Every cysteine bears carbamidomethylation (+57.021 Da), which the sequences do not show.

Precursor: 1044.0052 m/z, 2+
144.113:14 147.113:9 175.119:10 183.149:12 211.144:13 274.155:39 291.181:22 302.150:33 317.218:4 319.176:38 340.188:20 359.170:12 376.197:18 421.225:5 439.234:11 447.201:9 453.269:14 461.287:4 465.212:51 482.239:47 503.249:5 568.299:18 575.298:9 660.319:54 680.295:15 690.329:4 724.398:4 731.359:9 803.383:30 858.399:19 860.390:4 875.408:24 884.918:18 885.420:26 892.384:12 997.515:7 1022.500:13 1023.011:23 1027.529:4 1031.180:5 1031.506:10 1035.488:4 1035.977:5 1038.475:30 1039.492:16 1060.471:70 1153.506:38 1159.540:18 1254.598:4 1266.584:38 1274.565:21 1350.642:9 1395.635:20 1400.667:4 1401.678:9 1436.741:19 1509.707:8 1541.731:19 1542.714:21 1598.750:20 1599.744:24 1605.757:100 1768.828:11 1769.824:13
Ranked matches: {"(carb)-KFYPLEIDYGQDEEAVK": "fairly confident, 95%"}
Molecular formula: C95H139N21O32; Precursor error: +3.0 ppm; Share of listed intensity explained: 56%; Bond coverage: 11 of 16; Species: Homo sapiens; Observed mass: 2085.996 Da; Residues whose order the peaks leave open: K1-F2, P4-L5, G10-Q11, A15-V16
Identified fragments: a1+ = 144.113, y1+ = 147.113, internal PL-CO = 183.149, internal PL = 211.144, a2+ = 291.181, b2-NH3+ = 302.150, y3+ = 317.218, b2+ = 319.176, internal PLE = 340.188, internal PLEI = 453.269, b3-NH3+ = 465.212, b3+ = 482.239, internal YPLE = 503.249, internal PLEID = 568.299, y5+ = 575.298, y6+ = 690.329, internal PLEIDY = 731.359, y14++ = 803.383, y8+ = 875.408, y15++ = 884.918, y15++ 13C = 885.420, b8-H2O+ = 1031.506, p-NH3++ = 1035.488, y9+ = 1038.475, y10+ = 1153.506, y11+ = 1266.584, y12+ = 1395.635, y14+ = 1605.757, y15+ = 1768.828, y15+ 13C = 1769.824

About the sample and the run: Sample species: Homo sapiens. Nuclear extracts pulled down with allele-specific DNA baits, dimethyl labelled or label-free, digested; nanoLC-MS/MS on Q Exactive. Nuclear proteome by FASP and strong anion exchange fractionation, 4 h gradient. Recorded for this sample: strain: LoVo. The proteins were cleaved with trypsin. Acquired with HCD fragmentation.